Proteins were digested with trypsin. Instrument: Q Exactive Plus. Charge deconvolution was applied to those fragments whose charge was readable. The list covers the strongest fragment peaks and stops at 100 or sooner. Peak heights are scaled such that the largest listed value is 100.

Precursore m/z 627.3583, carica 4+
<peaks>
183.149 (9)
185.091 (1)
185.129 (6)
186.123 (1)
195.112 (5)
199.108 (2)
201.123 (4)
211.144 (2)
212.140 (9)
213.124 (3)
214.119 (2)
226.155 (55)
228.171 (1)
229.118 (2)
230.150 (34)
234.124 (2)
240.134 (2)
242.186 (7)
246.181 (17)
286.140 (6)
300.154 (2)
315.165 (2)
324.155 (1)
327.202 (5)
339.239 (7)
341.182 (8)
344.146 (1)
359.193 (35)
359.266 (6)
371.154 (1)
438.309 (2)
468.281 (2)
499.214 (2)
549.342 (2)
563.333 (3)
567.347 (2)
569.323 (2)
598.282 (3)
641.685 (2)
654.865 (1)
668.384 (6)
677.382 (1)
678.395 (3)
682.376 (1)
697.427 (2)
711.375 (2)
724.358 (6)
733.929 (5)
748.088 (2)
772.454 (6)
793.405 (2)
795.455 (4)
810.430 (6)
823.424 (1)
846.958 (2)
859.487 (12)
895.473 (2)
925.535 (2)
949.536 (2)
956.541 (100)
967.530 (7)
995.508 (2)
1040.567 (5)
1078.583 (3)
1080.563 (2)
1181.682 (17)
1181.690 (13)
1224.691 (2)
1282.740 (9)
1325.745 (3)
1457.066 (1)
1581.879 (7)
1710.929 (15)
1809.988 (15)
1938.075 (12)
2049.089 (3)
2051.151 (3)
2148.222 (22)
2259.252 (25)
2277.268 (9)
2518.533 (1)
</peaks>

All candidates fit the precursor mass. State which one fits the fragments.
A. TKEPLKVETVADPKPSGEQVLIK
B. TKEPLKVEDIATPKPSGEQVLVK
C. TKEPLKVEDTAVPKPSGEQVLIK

It is B, TKEPLKVEDIATPKPSGEQVLVK.

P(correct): 99%
Ion assignments:
ion	m/z
internal PL-CO	183.149
internal PS	185.091
internal IA	185.129
internal TP	199.108
internal VE-CO	201.123
internal PL	211.144
b2-H2O	212.140
b2-NH3	213.124
internal PK	226.155
y2-H2O	228.171
internal VE	229.118
b2	230.150
internal LK	242.186
y2	246.181
internal DIA	300.154
internal TPK	327.202
internal PLK	339.239
b3-H2O	341.182
internal VED	344.146
b3	359.193
y3	359.266
internal PSGE	371.154
internal PLKV	438.309
internal KEPL	468.281
internal PSGEQ	499.214
internal PLKVE	567.347
b5	569.323
internal PSGEQV	598.282
b12-NH3++	654.865
y13-H2O++	668.384
y13++	677.382
internal PLKVED	682.376
b6	697.427
y14++	733.929
y7	772.454
y16-H2O++	846.958
y8	859.487
b8	925.535
y9	956.541
b9	1040.567
y11	1181.690
b11	1224.691
y12	1282.740
b12	1325.745
y15	1581.879
y16	1710.929
y17	1809.988
y18	1938.075
b19	2049.089
y19	2051.151
y20	2148.222
y21-H2O	2259.252
y21	2277.268